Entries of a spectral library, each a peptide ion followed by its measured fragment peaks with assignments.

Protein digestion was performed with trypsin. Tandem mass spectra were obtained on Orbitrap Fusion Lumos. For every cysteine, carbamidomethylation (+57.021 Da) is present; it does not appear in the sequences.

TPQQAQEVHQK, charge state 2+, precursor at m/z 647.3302
115.0868 151
121.2807 60
129.1021 680 y1-H2O+
130.0867 169 y1-NH3+
132.0029 59
141.7056 62
147.1123 339 y1+
159.0912 129
171.1128 426 a2+
175.1192 384
178.2458 374
198.1231 127 int. PQ-CO
199.1082 172 b2+
212.1035 103
226.1191 428 int. PQ
237.1357 85 int. VH
239.1162 117
240.0982 254
240.1322 160
244.1676 130
257.1610 346 y2-H2O+
258.1450 603 y2-NH3+
265.1332 100
266.1257 338 int. HQ
275.1719 300 y2+
309.1570 182 b3-H2O+
311.1350 197 int. AQE-H2O
315.1685 101
327.1664 152 b3+
329.1468 93 int. AQE
332.1926 119
354.1783 261 int. PQQ
365.1917 165 int. VHQ
388.9443 105
412.2322 891 y3+
425.2180 159 int. PQQA
449.2110 104
455.2230 157 b4+
463.9059 152
475.2515 168 y8-H2O++
483.7704 176
494.2410 193
496.5347 208
511.2132 160
511.2956 286 y4+
515.0900 187
516.4728 195
519.2341 140
526.2623 167 b5+
527.5698 139
532.2925 328
539.7738 105 y9-NH3++
540.1633 143
544.0111 131
545.7311 137
549.2532 160
582.6694 159
588.3015 143 y10-NH3++
591.0188 154
592.7236 151
614.0590 182
621.7649 241
629.3284 427
630.3058 365
640.3466 213 y5+
665.3796 431
693.3312 330
751.3718 159 y6-NH3+
768.3951 274 y6+
771.4147 419
783.3605 181 b7+
797.4052 169
804.3694 296
821.3901 326
822.4123 303 y7-NH3+
839.4381 999 y7+
852.4402 175
864.4163 277 b8-H2O+
932.4308 248
949.4654 477
960.4568 279
967.4954 480 y8+
968.5168 192
995.5071 159
1036.4678 215
1077.5385 574 y9-H2O+
1078.5284 418 y9-NH3+
1095.5638 269 y9+
1192.6157 793 y10+
Reliability: almost certain, 99%